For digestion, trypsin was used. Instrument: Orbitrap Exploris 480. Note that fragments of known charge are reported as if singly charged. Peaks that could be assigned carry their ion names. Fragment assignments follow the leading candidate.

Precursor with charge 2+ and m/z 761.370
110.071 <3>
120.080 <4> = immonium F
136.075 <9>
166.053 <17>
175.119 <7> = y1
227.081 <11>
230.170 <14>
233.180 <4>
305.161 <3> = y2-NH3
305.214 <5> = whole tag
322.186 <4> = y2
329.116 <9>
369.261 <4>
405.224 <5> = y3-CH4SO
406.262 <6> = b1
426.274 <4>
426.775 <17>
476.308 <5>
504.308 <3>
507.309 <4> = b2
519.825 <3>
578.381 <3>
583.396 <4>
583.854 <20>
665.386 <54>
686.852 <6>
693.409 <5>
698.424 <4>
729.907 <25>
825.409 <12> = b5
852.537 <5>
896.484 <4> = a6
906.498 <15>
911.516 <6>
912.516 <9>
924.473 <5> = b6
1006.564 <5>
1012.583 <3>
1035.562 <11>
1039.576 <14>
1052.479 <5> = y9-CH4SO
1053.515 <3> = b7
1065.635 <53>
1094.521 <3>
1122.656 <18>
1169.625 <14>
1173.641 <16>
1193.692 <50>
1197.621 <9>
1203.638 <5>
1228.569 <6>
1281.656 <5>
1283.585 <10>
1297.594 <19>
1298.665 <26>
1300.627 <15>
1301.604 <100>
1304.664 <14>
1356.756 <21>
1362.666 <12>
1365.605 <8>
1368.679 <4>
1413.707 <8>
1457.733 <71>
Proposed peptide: [TMTpro]-TTC[Carbamidomethyl]TGVEM[Oxidation]FR
ID confidence: fairly high
Elemental formula: C57[13C]7H105N15[15N]2O21S2
Intensity explained: 8%
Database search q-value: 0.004